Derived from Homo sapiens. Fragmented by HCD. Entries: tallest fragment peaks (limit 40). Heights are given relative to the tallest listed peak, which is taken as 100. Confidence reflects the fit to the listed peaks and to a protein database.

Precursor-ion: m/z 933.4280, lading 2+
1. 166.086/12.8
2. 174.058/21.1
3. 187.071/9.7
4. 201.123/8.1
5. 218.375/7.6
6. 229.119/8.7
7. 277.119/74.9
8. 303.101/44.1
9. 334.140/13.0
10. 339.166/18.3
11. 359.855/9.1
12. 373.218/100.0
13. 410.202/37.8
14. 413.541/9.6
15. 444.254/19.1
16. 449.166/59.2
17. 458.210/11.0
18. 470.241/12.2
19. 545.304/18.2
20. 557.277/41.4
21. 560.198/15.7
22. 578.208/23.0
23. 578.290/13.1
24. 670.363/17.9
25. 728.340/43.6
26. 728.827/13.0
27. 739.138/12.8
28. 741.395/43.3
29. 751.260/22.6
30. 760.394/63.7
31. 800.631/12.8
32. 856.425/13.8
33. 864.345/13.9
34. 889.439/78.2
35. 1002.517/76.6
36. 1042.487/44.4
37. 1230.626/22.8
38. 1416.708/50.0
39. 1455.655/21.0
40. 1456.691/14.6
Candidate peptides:
1) (ac)-MEFGEDLLESQTAPTR (very likely)
Calculated mass: 1864.8513 Da; Share of listed intensity explained: 61%; Cleavages seen: 11 of 15; Observed mass: 1864.841 Da; Stretches of unproven order: G4-E5, S10-Q11, P14-R16
Peak identities: 174.058: b1 | 187.071: int(GE) | 201.123: int(DL-CO) | 229.119: int(DL) | 277.119: int(EF) | 303.101: b2 | 334.140: int(EFG) | 373.218: y3 | 444.254: y4 | 449.166: int(FGED) | 545.304: y5 | 751.260: b6 | 760.394: y7 | 864.345: b7 | 889.439: y8 | 1002.517: y9 | 1230.626: y11 | 1416.708: y13